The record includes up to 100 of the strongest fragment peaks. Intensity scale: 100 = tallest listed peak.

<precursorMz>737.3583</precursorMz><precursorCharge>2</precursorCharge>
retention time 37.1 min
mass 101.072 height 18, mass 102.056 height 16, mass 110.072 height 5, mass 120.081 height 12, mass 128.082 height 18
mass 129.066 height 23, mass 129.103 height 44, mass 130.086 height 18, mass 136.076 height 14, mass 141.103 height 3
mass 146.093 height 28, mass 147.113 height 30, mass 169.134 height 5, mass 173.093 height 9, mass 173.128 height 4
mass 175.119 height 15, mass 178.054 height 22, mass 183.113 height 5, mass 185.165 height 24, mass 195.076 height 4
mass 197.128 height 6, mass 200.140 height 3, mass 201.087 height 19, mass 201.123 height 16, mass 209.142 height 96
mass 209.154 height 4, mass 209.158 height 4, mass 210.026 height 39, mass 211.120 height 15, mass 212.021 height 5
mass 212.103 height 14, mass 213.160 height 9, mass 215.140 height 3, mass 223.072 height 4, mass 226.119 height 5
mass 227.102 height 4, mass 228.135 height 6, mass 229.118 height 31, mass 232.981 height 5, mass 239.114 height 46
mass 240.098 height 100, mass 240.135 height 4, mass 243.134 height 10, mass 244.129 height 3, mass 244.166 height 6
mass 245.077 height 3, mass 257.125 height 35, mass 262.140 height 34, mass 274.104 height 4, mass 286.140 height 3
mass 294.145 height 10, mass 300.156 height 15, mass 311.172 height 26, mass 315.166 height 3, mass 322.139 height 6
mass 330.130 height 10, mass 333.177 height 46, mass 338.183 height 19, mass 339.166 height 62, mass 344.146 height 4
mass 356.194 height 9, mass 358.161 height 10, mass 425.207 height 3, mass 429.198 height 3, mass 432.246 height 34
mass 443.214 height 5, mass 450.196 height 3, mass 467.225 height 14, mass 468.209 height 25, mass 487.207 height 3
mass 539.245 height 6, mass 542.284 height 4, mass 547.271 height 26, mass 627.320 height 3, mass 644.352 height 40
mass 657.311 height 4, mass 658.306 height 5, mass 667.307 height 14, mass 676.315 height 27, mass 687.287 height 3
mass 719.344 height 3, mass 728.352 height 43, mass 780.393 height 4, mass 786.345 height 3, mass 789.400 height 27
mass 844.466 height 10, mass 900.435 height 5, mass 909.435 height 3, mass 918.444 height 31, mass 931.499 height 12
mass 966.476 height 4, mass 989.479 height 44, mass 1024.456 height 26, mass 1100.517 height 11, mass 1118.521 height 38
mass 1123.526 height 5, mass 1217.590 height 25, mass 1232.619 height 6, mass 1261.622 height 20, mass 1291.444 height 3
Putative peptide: QQVEAELEDVADK
ID confidence: very strong, 99%
Chemical formula: C61H100N16O26 | Calculated monoisotopic mass: 1472.6995 Da | Mass error: +1.7 ppm | Matched intensity: 65% | Precursor neutral mass: 1472.702 Da
Fragment assignments:
ion	m/z
y1	147.113
y2	262.140
y3	333.177
y4	432.246
y5	547.271
y6	676.315
y7	789.400
y8	918.444
y9	989.479
y10	1118.521
y11	1217.590
b2	257.125
b3	356.194
y1-H2O	129.103
y1-NH3	130.086
y2-H2O	244.129
y3-H2O	315.166
y6-H2O	658.306
y8-H2O	900.435
y10-H2O	1100.517
b2-H2O	239.114
b2-NH3	240.098
b3-H2O	338.183
b3-NH3	339.166
b4-H2O	467.225
b4-NH3	468.209
b5-NH3	539.245
b6-H2O	667.307
b7-H2O	780.393
b8-H2O	909.435
b9-H2O	1024.456
b10-H2O	1123.526
a1	101.072
precursor-H2O++	728.352
int. EA-CO	173.093
int. QV-CO	200.140
int. EA	201.087
int. VE-CO	201.123
int. EL-CO	215.140
int. QV	228.135
int. VE	229.118
int. EL	243.134
int. ED	245.077
int. DVA	286.140
int. VEA	300.156
int. EAE	330.130
int. EDV	344.146
int. LED	358.161
int. VEAE	429.198
int. EAEL	443.214
int. ELED	487.207
imm(E)	102.056

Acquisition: The biological source of the sample is Macrostomum lignano. Sample conditions: strain: DV1; material: tail tissue; extract: deglycosylated. The digestion used trypsin. Instrument: Q Exactive (fragmentation by HCD).